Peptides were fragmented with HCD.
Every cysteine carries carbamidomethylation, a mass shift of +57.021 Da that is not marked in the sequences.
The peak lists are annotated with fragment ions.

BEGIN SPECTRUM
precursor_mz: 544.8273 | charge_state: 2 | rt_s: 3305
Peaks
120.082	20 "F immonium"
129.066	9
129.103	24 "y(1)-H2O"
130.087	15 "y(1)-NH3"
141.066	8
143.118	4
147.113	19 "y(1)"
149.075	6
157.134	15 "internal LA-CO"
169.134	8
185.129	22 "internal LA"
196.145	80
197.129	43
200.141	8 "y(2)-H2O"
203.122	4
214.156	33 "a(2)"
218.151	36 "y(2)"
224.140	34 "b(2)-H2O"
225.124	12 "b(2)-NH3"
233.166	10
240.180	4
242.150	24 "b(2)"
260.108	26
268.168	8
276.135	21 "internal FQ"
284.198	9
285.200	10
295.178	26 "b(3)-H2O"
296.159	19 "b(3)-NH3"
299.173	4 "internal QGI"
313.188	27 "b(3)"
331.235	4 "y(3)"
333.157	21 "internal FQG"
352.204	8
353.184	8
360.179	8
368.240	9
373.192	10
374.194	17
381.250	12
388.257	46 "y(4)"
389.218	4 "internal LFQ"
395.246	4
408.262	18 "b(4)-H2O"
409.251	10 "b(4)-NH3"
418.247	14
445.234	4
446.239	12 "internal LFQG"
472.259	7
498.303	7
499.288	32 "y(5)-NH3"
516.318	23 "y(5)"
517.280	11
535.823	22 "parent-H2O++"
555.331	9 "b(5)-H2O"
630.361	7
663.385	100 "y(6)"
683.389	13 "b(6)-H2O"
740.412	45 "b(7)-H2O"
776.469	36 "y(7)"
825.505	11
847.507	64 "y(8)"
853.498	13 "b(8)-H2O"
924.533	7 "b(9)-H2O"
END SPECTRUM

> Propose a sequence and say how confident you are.
QLALFQGIAK
How sure: 0.99
Not ruled out: none close

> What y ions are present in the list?
y1, y2, y3, y4, y5, y6, y7 and y8.

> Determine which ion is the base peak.
Assignment for m/z 663.385: y(6), i.e. the last 6 residues (FQGIAK), charge 1+.